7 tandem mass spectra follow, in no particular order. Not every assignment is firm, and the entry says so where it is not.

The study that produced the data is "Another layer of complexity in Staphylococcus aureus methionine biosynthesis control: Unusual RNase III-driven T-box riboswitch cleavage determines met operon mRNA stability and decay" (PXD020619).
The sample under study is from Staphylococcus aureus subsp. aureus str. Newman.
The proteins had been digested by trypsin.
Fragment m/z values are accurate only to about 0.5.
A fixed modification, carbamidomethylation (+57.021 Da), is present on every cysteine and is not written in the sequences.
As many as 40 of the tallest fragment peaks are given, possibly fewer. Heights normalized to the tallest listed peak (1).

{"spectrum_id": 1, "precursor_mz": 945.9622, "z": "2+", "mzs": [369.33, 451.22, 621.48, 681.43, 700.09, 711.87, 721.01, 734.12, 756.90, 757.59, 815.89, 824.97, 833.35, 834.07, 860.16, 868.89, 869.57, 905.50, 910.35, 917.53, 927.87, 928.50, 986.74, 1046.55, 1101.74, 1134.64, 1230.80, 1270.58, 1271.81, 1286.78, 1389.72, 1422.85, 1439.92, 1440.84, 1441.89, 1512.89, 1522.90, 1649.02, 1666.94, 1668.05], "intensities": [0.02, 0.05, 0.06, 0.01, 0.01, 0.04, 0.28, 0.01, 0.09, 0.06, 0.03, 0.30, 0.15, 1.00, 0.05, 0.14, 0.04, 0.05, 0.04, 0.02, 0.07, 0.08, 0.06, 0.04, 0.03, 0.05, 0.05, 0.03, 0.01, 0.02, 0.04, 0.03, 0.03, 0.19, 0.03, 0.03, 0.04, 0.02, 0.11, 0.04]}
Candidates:
- SHPEPIEDNDK[Label:13C(6)15N(2)]HDTIK[Label:13C(6)15N(2)] | 99%
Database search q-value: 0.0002; Protein match: Elastin-binding protein EbpS (ebpS, A6QH29); Measured neutral mass: 1889.910 Da
Marked peaks:
| m/z | ion |
|---|---|
| 369.33 | y3 +TIK[Label:13C(6)15N(2)] |
| 621.48 | y5 +HD |
| 757.59 | y6 +K[Label:13C(6)15N(2)] |
| 986.74 | y8 +ND |
| 1101.74 | y9 +D |
| 1230.80 | y10 +E |
| 1440.84 | y12 +PI |
| 721.01 | y12^2 |
| 1666.94 | y14 +PE |
| 834.07 | y14^2 |
| 451.22 | b4 |
| 905.50 | b8 |
| 1134.64 | b10 +ND |
| 1270.58 | b11 +K[Label:13C(6)15N(2)] |
| 1522.90 | b13 +HD |
| 868.89 | b15^2 +TI |
| 1422.85 | y12-H2O |
| 1649.02 | y14-H2O |
| 824.97 | y14-H2O^2 |
| 1389.72 | b12-H2O |
| 1441.89 | y12 M+1 |
| 1668.05 | y14 M+1 |

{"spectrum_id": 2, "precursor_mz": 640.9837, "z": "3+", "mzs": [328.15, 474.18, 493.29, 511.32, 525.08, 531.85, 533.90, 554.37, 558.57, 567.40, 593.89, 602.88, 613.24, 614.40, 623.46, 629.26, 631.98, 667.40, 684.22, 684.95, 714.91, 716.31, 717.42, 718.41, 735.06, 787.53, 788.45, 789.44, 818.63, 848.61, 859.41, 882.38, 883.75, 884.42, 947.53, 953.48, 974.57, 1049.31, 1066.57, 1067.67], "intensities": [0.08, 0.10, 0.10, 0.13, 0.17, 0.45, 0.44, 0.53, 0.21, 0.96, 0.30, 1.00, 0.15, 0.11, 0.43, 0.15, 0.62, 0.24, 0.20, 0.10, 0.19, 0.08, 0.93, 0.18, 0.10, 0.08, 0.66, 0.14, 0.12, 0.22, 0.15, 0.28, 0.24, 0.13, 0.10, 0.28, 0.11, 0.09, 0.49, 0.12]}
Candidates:
- AGLHNPPMEDAAYTNIAK[Label:13C(6)15N(2)] | 99%
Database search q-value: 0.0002; Protein match: Acyl-CoA dehydrogenase-related protein (NWMN_2186, A0A0H3KA00); Measured neutral mass: 1919.929 Da
Marked peaks:
| m/z | ion |
|---|---|
| 554.37 | y5 |
| 717.42 | y6 +Y |
| 788.45 | y7 +A |
| 859.41 | y8 +A |
| 974.57 | y9 +D |
| 714.91 | y13^2 |
| 493.29 | b5 |
| 947.53 | b9 |
| 474.18 | b9^2 |
| 531.85 | b10^2 +D |
| 567.40 | b11^2 +A |
| 602.88 | b12^2 +A |
| 684.22 | b13^2 +Y |
| 735.06 | b14^2 +T |
| 848.61 | b16^2 +NI |
| 883.75 | b17^2 +A |
| 593.89 | b12-H2O^2 |
| 718.41 | y6 M+1 |
| 789.44 | y7 M+1 |

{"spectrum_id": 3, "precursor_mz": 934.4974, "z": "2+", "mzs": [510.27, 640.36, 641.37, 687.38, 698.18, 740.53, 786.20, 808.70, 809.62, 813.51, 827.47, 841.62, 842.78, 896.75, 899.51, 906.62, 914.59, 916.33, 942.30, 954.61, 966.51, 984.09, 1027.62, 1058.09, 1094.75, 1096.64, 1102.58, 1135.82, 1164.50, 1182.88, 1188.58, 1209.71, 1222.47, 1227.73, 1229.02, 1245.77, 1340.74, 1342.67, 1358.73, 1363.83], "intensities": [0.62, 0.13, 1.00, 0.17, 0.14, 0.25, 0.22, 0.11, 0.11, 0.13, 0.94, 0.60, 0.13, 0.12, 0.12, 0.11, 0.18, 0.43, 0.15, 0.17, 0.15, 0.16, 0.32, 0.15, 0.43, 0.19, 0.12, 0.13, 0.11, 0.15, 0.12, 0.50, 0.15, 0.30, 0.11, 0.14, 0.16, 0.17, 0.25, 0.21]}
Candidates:
- ALLDLCDLITVMPVER[Label:13C(6)15N(4)] | 99%
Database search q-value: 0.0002; Protein match: Uncharacterized protein SAV1409 (SAV1409, Q99U78); Measured neutral mass: 1866.980 Da
Marked peaks:
| m/z | ion |
|---|---|
| 510.27 | y4 |
| 641.37 | y5 +M |
| 740.53 | y6 +V |
| 841.62 | y7 +T |
| 954.61 | y8 +I |
| 1182.88 | y10 +DL |
| 1342.67 | y11 +C |
| 786.20 | y13^2 +DL |
| 914.59 | b8 |
| 1027.62 | b9 +I |
| 1227.73 | b11 +TV |
| 1358.73 | b12 +M |
| 1209.71 | b11-H2O |
| 1340.74 | b12-H2O |
| 842.78 | y7 M+1 |

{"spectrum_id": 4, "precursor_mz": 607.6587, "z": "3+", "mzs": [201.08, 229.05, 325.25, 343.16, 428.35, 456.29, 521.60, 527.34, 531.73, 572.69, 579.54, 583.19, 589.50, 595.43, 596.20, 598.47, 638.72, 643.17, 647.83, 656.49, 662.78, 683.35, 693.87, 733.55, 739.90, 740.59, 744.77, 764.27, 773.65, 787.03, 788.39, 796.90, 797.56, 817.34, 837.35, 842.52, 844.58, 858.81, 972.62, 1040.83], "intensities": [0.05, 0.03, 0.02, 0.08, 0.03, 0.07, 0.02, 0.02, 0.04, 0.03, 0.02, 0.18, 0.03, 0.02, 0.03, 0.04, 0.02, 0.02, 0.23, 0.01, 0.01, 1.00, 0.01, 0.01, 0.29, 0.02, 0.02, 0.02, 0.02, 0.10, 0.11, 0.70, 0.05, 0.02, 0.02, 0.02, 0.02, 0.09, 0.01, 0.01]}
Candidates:
- DLNIAEGEAETTLLR[Label:13C(6)15N(4)]R[Label:13C(6)15N(4)] | 90%
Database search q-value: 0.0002; Protein match: Probable glycine dehydrogenase (decarboxylating) subunit 1 (gcvPA, P64217); Measured neutral mass: 1819.954 Da
Marked peaks:
| m/z | ion |
|---|---|
| 583.19 | y10^2 |
| 647.83 | y11^2 +E |
| 683.35 | y12^2 +A |
| 739.90 | y13^2 +I |
| 796.90 | y14^2 +N |
| 531.73 | y14^3 |
| 229.05 | b2 +DL |
| 343.16 | b3 +N |
| 456.29 | b4 +I |
| 527.34 | b5 +A |
| 201.08 | a2 |
| 428.35 | a4 |
| 788.39 | y14-NH3^2 or y14-H2O^2 |

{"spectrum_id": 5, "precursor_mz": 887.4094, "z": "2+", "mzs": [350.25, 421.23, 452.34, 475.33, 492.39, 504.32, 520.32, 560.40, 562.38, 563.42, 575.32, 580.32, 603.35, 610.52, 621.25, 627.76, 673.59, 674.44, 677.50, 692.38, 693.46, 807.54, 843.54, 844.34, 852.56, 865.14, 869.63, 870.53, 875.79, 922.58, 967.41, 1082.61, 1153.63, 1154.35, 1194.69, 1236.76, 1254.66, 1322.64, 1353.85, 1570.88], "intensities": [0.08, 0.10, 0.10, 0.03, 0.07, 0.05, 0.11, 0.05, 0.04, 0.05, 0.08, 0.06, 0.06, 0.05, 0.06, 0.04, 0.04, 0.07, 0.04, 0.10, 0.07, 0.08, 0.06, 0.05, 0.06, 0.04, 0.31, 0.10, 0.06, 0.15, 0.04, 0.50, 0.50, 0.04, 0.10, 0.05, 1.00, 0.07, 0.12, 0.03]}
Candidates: unassigned
Measured neutral mass: 1772.804 Da

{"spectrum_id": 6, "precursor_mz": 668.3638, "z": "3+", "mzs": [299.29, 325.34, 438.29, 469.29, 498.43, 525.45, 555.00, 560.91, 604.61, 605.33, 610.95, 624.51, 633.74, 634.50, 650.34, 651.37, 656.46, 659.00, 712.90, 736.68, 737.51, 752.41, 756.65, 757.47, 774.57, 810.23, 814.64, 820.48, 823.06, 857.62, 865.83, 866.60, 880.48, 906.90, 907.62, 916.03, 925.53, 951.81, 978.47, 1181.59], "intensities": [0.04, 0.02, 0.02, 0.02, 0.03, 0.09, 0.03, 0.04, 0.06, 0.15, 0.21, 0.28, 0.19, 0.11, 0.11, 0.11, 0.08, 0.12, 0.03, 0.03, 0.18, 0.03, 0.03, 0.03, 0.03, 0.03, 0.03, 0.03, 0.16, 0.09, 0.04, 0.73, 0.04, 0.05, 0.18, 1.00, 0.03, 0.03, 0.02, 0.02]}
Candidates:
- TAVSNNADNK[Label:13C(6)15N(2)]NELVSLAVK[Label:13C(6)15N(2)] | 99%
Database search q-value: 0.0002; Protein match: Small ribosomal subunit protein bS20 (rpsT, A6QHC8); Measured neutral mass: 2002.070 Da
Marked peaks:
| m/z | ion |
|---|---|
| 325.34 | y3 +AVK[Label:13C(6)15N(2)] |
| 438.29 | y4 +L |
| 525.45 | y5 +S |
| 624.51 | y6 +V |
| 737.51 | y7 +L |
| 823.06 | y15^2 |
| 916.03 | y17^2 +VS |
| 951.81 | y18^2 +A |
| 633.74 | b12^2 |
| 857.62 | y16-H2O^2 |
| 774.57 | b15-H2O^2 |
| 866.60 | y8 or y16^2 |

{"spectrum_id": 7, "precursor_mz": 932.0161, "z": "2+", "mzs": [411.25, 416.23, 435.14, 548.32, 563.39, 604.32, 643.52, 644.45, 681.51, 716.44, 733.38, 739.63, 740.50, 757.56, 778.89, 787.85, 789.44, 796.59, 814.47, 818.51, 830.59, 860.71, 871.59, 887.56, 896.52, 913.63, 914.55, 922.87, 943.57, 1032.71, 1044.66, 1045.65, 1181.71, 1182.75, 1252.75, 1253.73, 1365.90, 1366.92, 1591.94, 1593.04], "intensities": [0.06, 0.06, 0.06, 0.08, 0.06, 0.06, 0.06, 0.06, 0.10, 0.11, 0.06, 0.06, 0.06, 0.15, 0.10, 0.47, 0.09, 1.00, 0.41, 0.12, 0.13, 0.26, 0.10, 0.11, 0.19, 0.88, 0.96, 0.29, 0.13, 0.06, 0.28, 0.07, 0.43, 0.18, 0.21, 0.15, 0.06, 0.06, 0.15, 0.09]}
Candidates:
- AAKPELAHTLNGSGLAVGR isolated at M+1 | 99%
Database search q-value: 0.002; Protein match: Serine--tRNA ligase (serS, A6QD48); Measured neutral mass: 1862.018 Da (M+1 peak)
Marked peaks:
| m/z | ion |
|---|---|
| 716.44 | y8 |
| 830.59 | y9 +N |
| 943.57 | y10 +L |
| 1044.66 | y11 +T |
| 1181.71 | y12 +H |
| 1252.75 | y13 +A |
| 1365.90 | y14 +L |
| 1591.94 | y16 +PE |
| 796.59 | y16^2 |
| 860.71 | y17^2 +K |
| 681.51 | b7 |
| 818.51 | b8 +H |
| 1032.71 | b10 +TL |
| 922.87 | prec-H2O^2 |
| 1045.65 | y11 M+1 |
| 1182.75 | y12 M+1 |
| 1253.73 | y13 M+1 |
| 1366.92 | y14 M+1 |
| 1593.04 | y16 M+1 |